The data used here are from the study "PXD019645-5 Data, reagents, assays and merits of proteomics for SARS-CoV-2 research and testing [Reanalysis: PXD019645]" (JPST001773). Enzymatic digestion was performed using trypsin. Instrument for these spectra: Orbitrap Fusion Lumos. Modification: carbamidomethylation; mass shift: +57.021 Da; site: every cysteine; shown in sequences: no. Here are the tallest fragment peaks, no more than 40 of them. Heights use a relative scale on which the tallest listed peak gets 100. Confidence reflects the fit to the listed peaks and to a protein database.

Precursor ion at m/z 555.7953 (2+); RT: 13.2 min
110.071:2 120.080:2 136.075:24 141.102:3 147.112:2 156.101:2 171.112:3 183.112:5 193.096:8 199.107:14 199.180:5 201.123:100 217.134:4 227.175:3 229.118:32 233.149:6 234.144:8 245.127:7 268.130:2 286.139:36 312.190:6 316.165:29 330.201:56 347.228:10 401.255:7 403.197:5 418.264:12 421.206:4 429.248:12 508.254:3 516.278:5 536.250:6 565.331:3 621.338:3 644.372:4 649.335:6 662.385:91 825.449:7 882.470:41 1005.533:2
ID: DLGYPFALSK
Estimated probability: 99%
Modifications: none | Precursor error: +0.3 ppm | Measured neutral mass: 1109.576 Da | Order not fixed by the main ion series: D1-L2
Fragment assignments:
110.071 2 n/a
120.080 2 imm. F
136.075 24 imm. Y
141.102 3 n/a
147.112 2 y1
156.101 2 n/a
171.112 3 internal LG
183.112 5 n/a
193.096 8 n/a
199.107 14 n/a
199.180 5 n/a
201.123 100 a2
217.134 4 internal PF-CO
227.175 3 n/a
229.118 32 b2
233.149 6 n/a
234.144 8 y2
245.127 7 internal PF
268.130 2 b3-H2O
286.139 36 b3
312.190 6 n/a
316.165 29 internal PFA
330.201 56 y3-NH3
347.228 10 y3
401.255 7 n/a
403.197 5 n/a
418.264 12 y4
421.206 4 n/a
429.248 12 internal PFAL
508.254 3 n/a
516.278 5 internal PFALS
536.250 6 n/a
565.331 3 y5
621.338 3 n/a
644.372 4 y6-H2O
649.335 6 n/a
662.385 91 y6
825.449 7 y7
882.470 41 y8
1005.533 2 n/a